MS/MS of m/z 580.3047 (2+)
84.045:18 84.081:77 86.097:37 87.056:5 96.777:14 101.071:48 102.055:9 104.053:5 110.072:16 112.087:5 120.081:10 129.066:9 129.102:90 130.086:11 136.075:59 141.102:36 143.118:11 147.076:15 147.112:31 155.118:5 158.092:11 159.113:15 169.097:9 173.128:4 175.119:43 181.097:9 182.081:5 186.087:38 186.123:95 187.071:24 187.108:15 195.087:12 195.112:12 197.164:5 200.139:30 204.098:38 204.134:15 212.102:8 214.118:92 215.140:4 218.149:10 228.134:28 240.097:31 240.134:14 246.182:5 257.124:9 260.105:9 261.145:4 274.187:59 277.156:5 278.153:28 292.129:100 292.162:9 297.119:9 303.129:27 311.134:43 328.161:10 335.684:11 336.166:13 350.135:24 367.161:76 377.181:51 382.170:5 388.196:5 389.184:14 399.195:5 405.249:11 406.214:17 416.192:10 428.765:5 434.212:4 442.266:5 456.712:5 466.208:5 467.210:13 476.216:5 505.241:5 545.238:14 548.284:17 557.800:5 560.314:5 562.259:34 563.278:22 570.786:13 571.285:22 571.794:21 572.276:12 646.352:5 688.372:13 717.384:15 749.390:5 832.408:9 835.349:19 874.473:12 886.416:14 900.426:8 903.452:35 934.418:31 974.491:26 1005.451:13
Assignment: K[Carbamidomethyl]AADATGVDVR 80% / [Carbamidomethyl]-KAADATGVDVR 10%
Localization is not certain.
Peaks accounted for (first sequence): 175.12 is y1, 274.19 is y2, 646.35 is y6, 717.38 is y7, 832.41 is y8, 903.45 is y9, 974.49 is y10, 886.42 is b9, 158.09 is y1-NH3, 240.13 is b2-NH3, 328.16 is b7-NH3 2+, 571.79 is precursor-NH3 2+, 112.09 is imm R-NH3

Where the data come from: The sample: organism: Synechococcus; treatment: cyanophage infection. Proteins were proteolysed with trypsin. These are HCD spectra acquired on Q Exactive.